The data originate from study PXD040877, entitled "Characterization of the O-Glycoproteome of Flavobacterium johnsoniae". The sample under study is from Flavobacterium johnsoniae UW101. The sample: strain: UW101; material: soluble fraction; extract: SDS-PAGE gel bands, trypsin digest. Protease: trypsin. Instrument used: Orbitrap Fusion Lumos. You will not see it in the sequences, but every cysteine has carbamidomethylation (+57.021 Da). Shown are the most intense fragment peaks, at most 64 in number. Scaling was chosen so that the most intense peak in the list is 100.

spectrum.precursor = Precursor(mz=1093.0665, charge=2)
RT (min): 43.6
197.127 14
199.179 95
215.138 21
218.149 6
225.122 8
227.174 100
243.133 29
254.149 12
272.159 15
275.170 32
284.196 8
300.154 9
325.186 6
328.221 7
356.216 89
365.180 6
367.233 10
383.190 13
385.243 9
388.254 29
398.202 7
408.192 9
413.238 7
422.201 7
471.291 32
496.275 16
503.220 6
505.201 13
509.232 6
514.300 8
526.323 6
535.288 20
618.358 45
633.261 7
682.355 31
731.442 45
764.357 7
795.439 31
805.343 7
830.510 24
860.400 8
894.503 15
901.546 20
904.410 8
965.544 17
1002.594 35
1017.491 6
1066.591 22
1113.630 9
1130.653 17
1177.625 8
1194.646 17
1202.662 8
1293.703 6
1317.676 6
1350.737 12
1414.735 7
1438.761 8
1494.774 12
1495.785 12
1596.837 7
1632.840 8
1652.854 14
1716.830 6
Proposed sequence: ILEIGTGSGYQTAVLFM[+15.9949]LGAK
Confidence: 90%
Close rivals: none in contention
PTMs: oxidation on M17; Calculated monoisotopic mass: 2184.1500 Da; Explained intensity: 80%; Bond coverage: 14 of 20; Protein's organism: Flavobacterium johnsoniae; Observed mass: 2184.118 Da; Order taken from the database: I4-G5, T6-S8, G9-Y10, A20-K21
Marked peaks: 199.179 (a2); 215.138 (int(LE-28)); 218.149 (y2); 225.122 (int(LE-18)); 227.174 (b2); 243.133 (int(LE)); 254.149 (int(IGT-18)); 272.159 (int(IGT)); 275.170 (y3); 284.196 (int(AVL)); 300.154 (int(EIG)); 328.221 (a3); 356.216 (b3); 385.243 (int(TAVL)); 388.254 (y4); 408.192 (int(LFM[+15.9949])); 413.238 (int(LEIG)); 471.291 (y5-64); 526.323 (b5); 535.288 (y5); 618.358 (y6-64); 682.355 (y6); 731.442 (y7-64); 795.439 (y7); 830.510 (y8-64); 894.503 (y8); 901.546 (y9-64); 965.544 (y9); 1002.594 (y10-64); 1066.591 (y10); 1130.653 (y11-64); 1177.625 (y11-17); 1194.646 (y11); 1350.737 (y13-64); 1414.735 (y13); 1632.840 (b16-18); 1652.854 (y17-64)